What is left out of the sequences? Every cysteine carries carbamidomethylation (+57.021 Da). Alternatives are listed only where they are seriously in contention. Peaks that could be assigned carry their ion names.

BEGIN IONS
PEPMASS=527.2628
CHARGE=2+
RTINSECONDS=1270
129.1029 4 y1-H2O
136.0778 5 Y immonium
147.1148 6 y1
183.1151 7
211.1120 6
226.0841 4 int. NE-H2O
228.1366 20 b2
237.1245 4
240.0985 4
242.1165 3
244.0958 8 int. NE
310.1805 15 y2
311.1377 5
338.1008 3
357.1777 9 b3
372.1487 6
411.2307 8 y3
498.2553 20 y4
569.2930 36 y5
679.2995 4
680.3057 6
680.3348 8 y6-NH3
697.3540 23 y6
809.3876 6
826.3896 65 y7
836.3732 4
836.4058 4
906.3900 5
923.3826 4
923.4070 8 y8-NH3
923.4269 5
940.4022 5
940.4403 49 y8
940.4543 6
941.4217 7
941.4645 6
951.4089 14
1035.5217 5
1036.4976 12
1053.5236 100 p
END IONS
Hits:
#1 INEQASTYK (0.99)
Mods: none | Elemental formula: C45H72N12O17 | Calculated mass: 1052.5138 Da | Precursor mass error: -2.6 ppm | Matched intensity: 74% | Cleavages seen: 8 of 8 | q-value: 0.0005 | From protein: Expressed sequence AI182371 (AI182371, A2AS37) | Measured neutral mass: 1052.511 Da | Order taken from the database: none

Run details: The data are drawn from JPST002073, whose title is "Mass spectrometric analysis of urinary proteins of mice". Species of origin: Mus musculus. Mouse urinary proteins analysed by semiquantitative LC-MS/MS on a TripleTOF 5600. Sample details: material: urine. Digest: trypsin. MS used: TripleTOF 5600.